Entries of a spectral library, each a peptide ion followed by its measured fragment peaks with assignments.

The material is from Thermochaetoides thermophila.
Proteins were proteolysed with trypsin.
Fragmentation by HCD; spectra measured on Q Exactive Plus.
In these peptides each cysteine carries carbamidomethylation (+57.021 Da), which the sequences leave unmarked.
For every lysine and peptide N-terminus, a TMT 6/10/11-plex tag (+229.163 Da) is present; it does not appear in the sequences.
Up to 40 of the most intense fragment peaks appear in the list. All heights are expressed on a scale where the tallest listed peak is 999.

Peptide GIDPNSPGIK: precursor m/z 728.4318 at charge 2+
173.469,60
230.169,221 = cleaved tag
248.180,35
287.191,71 = b1
343.253,76
372.280,90 = a2
376.275,217 = y1
400.275,101 = b2
442.321,82
443.317,42
489.359,36 = y2
499.342,46
515.301,999 = b3
545.313,28
546.378,27 = y3
616.348,25
643.433,340 = y4
711.422,75
719.428,35 = p-H2O++
719.921,101 = p-NH3++
726.399,70 = b5
730.464,108 = y5
784.434,27
785.435,56 = a6
787.441,44
813.427,104 = b6
844.508,29 = y6
877.451,47
924.538,39 = y7-NH3
941.560,792 = y7
967.503,42 = b8
1052.589,34 = a9
1056.589,70 = y8
1080.587,57 = b9
1226.696,40
1283.721,25
1297.732,38
1298.731,139
1300.736,138
1301.737,245
Confidence in the match: high

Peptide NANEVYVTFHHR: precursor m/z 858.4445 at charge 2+
110.071,225 = immonium H
173.462,115
173.472,130
175.118,410 = y1
230.170,453 = cleaved tag
252.146,120
295.151,149 = y2-NH3
312.177,169 = y2
344.212,364 = b1
387.254,123 = a2
415.249,190 = b2
432.209,107 = y3-NH3
449.236,140 = y3
529.291,158 = b3
630.341,108 = a4
658.335,367 = b4
697.351,183 = y5
757.403,430 = b5
780.392,95
796.417,140 = y6
828.427,207
836.434,125
849.434,201 = p-H2O++
849.931,999 = p-NH3++
920.465,333 = b6
959.480,296 = y7
1019.534,263 = b7
1058.550,277 = y8
1102.570,120 = b8-H2O
1120.583,216 = b8
1187.593,139 = y9
1249.633,125 = b9-H2O
1267.656,123 = b9
1301.636,235 = y10
1372.671,222 = y11
1404.707,133 = b10
1486.711,133
1541.745,157
1557.751,129
1558.752,483
Confidence in the match: high

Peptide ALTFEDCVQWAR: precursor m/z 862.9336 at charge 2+
159.091,251 = immonium W
175.119,407 = y1
229.129,85 = y2-NH3
230.170,664 = cleaved tag
273.212,337 = a1
301.206,777 = b1
376.275,140
386.295,167 = a2
414.290,474 = b2
415.207,127 = y3-NH3
430.285,175
432.234,113 = y3
515.338,382 = b3
539.338,215
560.292,92 = y4
662.408,202 = b4
674.407,208
725.417,122
773.476,217
791.450,272 = b5
819.392,999 = y6
822.470,333
840.923,136
853.928,265 = p-H2O++
854.428,318 = p-NH3++
906.476,727 = b6
934.419,280 = y7
975.498,106
1038.514,77 = a7
1063.459,203 = y8
1066.507,349 = b7
1165.575,246 = b8
1210.529,328 = y9
1293.634,327 = b9
1311.577,490 = y10
1424.660,371 = y11
1495.699,174
1566.734,93
1567.734,347
1570.744,331
Confidence in the match: high

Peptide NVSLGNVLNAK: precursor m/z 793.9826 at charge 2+
173.464,174
175.119,240
230.170,999 = cleaved tag
248.180,175
344.212,475 = b1
376.275,440 = y1
415.285,232 = a2
443.281,414 = b2
447.312,274 = y2
530.313,392 = b3
548.354,212
561.355,421 = y3
643.397,264 = b4
663.382,216
674.439,353 = y4
700.417,170 = b5
762.452,432
778.399,170
780.397,228
780.733,231
784.981,136 = p-H2O++
785.472,743 = p-NH3++
789.389,144
814.461,399 = b6
887.552,133 = y6
913.530,322 = b7
925.474,181
944.572,533 = y7
976.565,147
1026.614,211 = b8
1057.657,182 = y8
1140.651,175 = b9
1144.687,383 = y9
1211.693,133 = b10
1243.760,141 = y10
1258.663,196
1429.840,303
1430.856,318
1431.858,360
1432.850,481
Confidence in the match: high